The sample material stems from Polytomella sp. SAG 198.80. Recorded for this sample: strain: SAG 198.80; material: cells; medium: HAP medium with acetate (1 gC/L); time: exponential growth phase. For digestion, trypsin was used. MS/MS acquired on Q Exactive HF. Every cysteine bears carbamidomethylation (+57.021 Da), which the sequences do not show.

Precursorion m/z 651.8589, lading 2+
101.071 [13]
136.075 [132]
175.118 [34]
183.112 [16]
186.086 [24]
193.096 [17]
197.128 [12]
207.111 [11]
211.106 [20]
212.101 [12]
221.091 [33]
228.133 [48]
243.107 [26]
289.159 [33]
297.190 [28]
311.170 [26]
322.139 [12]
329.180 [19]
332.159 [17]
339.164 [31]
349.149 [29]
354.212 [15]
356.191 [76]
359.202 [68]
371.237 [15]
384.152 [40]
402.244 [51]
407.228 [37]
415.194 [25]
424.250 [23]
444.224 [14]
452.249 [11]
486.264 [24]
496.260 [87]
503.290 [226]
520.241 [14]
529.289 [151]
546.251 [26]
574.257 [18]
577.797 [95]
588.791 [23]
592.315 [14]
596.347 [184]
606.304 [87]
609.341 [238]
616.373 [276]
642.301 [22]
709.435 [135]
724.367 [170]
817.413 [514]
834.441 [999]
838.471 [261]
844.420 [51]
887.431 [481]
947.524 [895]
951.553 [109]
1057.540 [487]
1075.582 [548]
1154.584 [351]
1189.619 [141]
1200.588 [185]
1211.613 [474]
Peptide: LNQIW[+31.9898]LTINR
P(correct): 0.90
Could also be: none found
Molecular formula: C58H95N17O17 | Calculated mass: 1301.7092 Da | Precursor mass error: -4.6 ppm | Backbone bonds with an ion: 9 of 9 | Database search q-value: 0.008
Ion assignments: 175.118 = y1; 289.159 = y2; 402.244 = y3; 503.290 = y4; 616.373 = y5; 834.441 = y6; 947.524 = y7; 1075.582 = y8; 1189.619 = y9; 228.133 = b2; 356.191 = b3; 486.264 = y4-17; 817.413 = y6-17; 529.289 = y8-18^2; 211.106 = b2-17; 339.164 = b3-17; 452.249 = b4-17; 243.107 = internal NQ; 311.170 = internal TIN-18; 329.180 = internal TIN; 332.159 = internal IW[+31.9898]; 574.257 = internal NQIW[+31.9898]; 101.071 = imm Q